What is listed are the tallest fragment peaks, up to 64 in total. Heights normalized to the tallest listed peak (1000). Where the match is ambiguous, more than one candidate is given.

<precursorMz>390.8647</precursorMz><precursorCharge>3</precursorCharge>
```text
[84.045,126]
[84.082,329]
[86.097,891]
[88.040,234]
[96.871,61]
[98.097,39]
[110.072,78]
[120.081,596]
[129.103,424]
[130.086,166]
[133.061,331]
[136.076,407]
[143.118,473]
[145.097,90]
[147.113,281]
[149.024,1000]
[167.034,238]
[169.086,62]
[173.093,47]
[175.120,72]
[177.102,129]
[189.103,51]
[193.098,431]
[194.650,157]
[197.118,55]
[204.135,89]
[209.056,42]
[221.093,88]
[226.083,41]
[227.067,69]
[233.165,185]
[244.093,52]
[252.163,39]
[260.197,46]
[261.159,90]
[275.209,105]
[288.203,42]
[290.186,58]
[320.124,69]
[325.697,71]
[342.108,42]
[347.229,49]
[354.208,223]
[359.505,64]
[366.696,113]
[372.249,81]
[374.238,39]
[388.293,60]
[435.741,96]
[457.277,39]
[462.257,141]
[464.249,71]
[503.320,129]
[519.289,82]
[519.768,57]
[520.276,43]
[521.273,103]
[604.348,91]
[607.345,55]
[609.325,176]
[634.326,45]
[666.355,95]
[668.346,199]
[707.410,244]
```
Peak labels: immonium Q-NH3 84.05 | immonium K-NH3 84.08 | immonium L/I 86.10 | a1 88.04 | immonium F 120.08 | y1-H2O 129.10 | y1-NH3 130.09 | immonium Y 136.08 | y1 147.11 | y3++ 194.65 | b2-H2O 226.08 | b2-NH3 227.07 | b2 244.09 | y4++ 252.16 | y2 275.21 | int GFD 320.12 | y5++ 325.70 | y6++ 354.21 | y3 388.29 | y7++ 435.74 | y8++ 464.25 | y4 503.32 | y9-NH3++ 519.77 | y6 707.41
Sequences that fit:
  DQGYGFDIKK [very strong, 99%]
Modifications: none
Matched intensity: 48%
Bond coverage: 8 of 9
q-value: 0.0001
Organism: Saccharomyces cerevisiae
Order not shown by the fragments: D1-Q2

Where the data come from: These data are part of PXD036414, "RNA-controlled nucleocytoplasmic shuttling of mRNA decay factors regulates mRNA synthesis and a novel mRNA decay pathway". Biological source: Saccharomyces cerevisiae. Conditions of this sample: treatment: anti-FLAG pull-down (bait Xrn1-FLAG); extract: SDS-PAGE in-gel tryptic digest. The proteins were cleaved with trypsin. Spectra were recorded on Q Exactive using HCD fragmentation.